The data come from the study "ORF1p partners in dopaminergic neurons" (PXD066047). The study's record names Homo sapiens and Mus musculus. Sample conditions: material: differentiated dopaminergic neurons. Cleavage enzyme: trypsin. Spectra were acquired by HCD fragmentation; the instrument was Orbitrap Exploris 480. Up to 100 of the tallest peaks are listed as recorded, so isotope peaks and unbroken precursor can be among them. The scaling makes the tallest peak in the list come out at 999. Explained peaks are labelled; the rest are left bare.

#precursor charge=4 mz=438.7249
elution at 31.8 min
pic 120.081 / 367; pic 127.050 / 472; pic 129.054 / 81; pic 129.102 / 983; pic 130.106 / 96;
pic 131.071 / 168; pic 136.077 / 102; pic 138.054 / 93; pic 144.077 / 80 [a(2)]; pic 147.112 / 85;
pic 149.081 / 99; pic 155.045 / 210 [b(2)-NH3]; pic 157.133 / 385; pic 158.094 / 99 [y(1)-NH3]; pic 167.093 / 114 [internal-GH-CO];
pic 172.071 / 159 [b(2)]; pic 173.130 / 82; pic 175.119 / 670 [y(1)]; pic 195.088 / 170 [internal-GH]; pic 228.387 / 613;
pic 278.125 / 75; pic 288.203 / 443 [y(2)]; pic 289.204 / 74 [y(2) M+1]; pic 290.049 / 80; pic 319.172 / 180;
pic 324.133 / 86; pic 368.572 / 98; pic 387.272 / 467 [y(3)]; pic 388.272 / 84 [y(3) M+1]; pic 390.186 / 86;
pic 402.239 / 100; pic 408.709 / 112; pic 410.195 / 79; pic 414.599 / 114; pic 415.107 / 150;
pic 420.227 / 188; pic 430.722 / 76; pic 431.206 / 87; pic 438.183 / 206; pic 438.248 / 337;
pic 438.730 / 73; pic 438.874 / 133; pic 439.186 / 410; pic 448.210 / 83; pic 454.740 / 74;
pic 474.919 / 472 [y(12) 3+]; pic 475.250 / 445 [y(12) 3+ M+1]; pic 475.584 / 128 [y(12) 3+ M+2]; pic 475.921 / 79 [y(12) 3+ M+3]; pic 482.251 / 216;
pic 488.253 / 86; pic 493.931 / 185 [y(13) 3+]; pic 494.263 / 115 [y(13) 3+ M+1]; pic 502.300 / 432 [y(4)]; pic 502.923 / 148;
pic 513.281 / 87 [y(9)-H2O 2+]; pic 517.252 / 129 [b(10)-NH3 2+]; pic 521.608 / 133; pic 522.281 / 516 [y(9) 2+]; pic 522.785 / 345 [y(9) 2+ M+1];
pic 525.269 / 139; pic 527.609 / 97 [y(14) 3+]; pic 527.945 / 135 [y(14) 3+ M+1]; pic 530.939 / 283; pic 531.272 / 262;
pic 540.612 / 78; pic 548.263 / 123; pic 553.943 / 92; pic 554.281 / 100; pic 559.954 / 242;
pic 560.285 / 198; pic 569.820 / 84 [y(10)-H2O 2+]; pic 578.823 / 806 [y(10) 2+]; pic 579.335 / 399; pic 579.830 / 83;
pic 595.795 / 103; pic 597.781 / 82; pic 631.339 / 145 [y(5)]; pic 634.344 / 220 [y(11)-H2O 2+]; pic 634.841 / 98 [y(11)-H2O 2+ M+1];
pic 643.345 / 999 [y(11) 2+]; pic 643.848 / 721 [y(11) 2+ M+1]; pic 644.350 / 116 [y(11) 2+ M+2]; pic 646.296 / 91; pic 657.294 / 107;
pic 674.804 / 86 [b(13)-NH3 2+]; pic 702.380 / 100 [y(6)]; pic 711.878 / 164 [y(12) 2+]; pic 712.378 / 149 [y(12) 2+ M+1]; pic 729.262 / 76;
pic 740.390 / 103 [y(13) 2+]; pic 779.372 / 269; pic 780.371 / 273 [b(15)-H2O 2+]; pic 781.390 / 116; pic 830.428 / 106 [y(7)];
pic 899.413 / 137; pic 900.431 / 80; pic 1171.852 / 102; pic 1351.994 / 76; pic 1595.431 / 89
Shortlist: {"GNTGHEIGRQAEDVIR": "99%"}
Modified residues: none
Elemental formula: C71H118N26O26
Error: -0.3 ppm
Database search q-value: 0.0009
From protein: Dermokine (DMKN, Q6E0U4)
Residues: 107-122
Neutral mass: 1750.870 Da
Specificity: one end was not made by the enzyme
Order not fixed by the main ion series: G1-N2, G8-R9